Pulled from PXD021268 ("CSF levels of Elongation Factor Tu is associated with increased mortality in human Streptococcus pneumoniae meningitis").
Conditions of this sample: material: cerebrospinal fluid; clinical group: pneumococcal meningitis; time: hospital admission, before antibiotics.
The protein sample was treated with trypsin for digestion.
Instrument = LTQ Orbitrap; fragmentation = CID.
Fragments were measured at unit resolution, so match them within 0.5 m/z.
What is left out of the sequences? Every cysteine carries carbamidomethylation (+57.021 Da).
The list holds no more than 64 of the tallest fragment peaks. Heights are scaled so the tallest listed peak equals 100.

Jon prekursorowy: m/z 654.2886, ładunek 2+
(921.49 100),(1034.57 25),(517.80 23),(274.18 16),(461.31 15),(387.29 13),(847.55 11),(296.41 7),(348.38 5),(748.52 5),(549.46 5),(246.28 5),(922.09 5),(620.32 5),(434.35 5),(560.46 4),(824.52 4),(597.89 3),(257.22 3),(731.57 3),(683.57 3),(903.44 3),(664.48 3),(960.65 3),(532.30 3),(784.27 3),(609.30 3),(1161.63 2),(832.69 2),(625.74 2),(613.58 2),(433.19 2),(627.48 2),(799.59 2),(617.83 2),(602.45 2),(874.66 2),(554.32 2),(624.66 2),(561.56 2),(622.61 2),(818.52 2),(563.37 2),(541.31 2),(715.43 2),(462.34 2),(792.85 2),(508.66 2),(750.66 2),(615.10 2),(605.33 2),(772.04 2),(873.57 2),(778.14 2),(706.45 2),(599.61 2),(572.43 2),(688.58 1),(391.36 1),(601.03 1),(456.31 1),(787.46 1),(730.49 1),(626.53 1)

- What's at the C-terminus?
  R, that is, arginine.

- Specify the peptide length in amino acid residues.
  Length: 11 residues.

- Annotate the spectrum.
  434.35: y4+, 664.48: y6+ +TE, 824.52: y7+ +C, 921.49: y8+ +P, 461.31: y8++, 1034.57: y9+ +L, 517.80: y9++, 597.89: y10++ +C, 274.18: b2+ +IC, 387.29: b3+ +L, 246.28: a2+

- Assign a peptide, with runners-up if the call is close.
    ICLPCTEGTTR | very high

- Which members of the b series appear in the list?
  b2 and b3.

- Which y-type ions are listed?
  y4, y6, y7, y8, y9 and y10.